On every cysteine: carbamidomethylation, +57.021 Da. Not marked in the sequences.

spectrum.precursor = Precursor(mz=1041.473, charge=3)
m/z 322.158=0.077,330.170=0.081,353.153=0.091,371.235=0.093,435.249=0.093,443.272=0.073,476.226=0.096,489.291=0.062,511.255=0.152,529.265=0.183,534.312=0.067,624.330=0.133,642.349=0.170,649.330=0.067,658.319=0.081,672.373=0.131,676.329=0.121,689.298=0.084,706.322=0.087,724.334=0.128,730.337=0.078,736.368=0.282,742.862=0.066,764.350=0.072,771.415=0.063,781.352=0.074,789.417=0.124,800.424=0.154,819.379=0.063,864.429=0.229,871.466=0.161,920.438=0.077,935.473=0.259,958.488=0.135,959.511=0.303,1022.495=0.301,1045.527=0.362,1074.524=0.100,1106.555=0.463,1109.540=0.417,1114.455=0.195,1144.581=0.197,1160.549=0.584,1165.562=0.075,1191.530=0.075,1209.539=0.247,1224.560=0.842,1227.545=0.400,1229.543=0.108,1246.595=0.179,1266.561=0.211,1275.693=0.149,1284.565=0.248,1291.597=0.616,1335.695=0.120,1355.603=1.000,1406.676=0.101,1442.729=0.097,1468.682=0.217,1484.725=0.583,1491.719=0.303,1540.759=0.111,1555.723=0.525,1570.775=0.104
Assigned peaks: y2 = 322.158, y3 = 435.249, y4 = 534.312, y5 = 649.330, y6 = 736.368, y7 = 864.429, y8 = 935.473, y9 = 1022.495, y10 = 1109.540, y11 = 1224.560, y12 = 1355.603, y13 = 1468.682, y14 = 1555.723, b4 = 476.226, b6 = 724.334, b7 = 781.352, b10 = 1114.455, b11 = 1227.545, b12 = 1284.565, y6-CH4SO = 672.373, y8-CH4SO = 871.466, y10-CH4SO = 1045.527, y12-CH4SO = 1291.597, y14-CH4SO = 1491.719, y22-NH3²⁺ = 1191.530, b6-H2O = 706.322, b11-H2O = 1209.539, b12-H2O = 1266.561
Match: QM[+15.9949]VTTFGMSDIGPWSLMDSSAQSDVIM[+15.9949]R
Reliability: 98%
Chemical formula: C131H208N34O46S4
Matched intensity: 59%
Bond coverage: 19 of 27
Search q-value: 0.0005

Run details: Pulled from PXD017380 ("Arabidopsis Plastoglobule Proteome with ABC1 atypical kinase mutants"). Species: Arabidopsis thaliana. Experimental condition: strain: Col-0; time: 2.5 weeks growth; medium: soil, 16 hour photoperiod. Peptides were generated by digestion with trypsin. Acquisition instrument: Q Exactive.